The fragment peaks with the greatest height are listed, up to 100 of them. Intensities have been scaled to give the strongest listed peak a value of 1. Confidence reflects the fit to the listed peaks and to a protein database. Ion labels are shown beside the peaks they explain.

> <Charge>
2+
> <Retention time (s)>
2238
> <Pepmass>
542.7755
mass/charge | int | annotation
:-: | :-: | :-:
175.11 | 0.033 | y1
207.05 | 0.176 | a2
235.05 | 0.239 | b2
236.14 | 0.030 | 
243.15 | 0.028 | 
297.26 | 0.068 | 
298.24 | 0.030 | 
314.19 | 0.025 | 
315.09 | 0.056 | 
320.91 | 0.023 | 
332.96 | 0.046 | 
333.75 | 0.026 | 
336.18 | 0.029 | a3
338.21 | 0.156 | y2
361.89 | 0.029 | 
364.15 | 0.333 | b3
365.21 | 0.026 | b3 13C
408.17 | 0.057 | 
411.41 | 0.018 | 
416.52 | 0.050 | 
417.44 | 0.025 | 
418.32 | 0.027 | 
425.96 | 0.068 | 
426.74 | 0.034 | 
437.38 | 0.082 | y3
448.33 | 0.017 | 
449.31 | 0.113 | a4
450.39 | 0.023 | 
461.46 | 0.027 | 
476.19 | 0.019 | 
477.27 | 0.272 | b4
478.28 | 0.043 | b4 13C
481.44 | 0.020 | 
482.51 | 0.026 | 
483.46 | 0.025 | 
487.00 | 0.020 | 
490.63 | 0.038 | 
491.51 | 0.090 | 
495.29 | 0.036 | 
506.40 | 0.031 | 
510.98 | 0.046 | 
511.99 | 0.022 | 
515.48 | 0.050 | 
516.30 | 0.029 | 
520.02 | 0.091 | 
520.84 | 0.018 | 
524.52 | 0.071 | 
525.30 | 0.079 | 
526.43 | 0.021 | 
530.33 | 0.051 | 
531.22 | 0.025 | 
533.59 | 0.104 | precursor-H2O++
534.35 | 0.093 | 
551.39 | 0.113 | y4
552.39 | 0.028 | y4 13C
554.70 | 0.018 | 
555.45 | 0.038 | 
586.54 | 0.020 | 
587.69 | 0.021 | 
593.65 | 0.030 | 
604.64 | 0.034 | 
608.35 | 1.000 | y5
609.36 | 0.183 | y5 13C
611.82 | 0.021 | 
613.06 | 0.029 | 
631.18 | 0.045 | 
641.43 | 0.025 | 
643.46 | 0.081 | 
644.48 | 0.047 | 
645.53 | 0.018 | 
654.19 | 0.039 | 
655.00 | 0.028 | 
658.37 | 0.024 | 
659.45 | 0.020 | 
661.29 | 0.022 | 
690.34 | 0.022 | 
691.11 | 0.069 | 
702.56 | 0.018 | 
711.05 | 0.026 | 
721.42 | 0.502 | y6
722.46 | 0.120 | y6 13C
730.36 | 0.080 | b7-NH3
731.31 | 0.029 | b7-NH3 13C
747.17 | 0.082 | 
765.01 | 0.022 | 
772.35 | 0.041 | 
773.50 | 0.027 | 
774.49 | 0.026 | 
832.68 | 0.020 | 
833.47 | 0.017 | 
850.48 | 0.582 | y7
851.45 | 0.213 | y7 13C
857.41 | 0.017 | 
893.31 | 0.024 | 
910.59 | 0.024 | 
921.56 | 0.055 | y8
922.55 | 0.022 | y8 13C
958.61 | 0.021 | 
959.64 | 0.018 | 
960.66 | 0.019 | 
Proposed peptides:
  YAELGNVYR (confidence 99%)
Mods: none
Molecular formula: C49H73N13O15
Theoretical neutral mass: 1083.5349 Da
Precursor error: +1.4 ppm
Explained intensity: 63%
Backbone bonds with an ion: 8 of 8
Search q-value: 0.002
Neutral mass: 1083.536 Da
Stretches of unproven order: none

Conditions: Taxonomy: Granulicella sp. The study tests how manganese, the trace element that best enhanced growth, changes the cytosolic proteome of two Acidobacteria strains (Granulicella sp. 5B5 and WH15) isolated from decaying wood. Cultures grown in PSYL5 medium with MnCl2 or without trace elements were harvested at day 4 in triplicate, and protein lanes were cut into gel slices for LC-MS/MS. The sample: strain: 5B5; genome: CP046444; material: cells (cytosolic protein extract); time: day 4 of growth; medium: PSYL5 medium. For digestion, trypsin was used. Setup: LTQ Orbitrap Velos, CID. Fragments were measured at unit resolution, so match them within 0.5 m/z.